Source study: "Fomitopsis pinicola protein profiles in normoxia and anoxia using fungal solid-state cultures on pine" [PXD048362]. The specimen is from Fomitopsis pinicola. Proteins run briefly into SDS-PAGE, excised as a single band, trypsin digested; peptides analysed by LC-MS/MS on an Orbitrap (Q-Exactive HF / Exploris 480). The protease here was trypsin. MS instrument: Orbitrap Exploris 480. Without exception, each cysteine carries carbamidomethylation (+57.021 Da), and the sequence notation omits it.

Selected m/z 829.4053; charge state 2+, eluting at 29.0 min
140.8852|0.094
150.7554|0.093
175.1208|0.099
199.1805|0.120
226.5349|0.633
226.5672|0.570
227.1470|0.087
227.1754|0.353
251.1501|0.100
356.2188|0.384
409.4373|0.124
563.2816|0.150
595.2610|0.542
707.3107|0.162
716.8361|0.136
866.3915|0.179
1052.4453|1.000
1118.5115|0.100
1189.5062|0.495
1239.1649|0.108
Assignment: LLELHGESTDETGTR - almost certain, 99%
Modified residues: none | Molecular formula: C68H112N20O28 | Calculated monoisotopic mass: 1656.7955 Da | Precursor mass error: +0.3 ppm | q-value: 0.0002 | Neutral mass: 1656.796 Da | Residues the ladder does not order: G6-E7, S8-D10, E11-T14
Assignments:
140.8852|0.094 unassigned
150.7554|0.093 unassigned
175.1208|0.099 y1+
199.1805|0.120 a2+
226.5349|0.633 unassigned
226.5672|0.570 unassigned
227.1470|0.087 unassigned
227.1754|0.353 b2+
251.1501|0.100 int LH
356.2188|0.384 b3+
409.4373|0.124 unassigned
563.2816|0.150 y5+
595.2610|0.542 y11++
707.3107|0.162 y13-H2O++
716.8361|0.136 unassigned
866.3915|0.179 y8+
1052.4453|1.000 y10+
1118.5115|0.100 unassigned
1189.5062|0.495 y11+
1239.1649|0.108 unassigned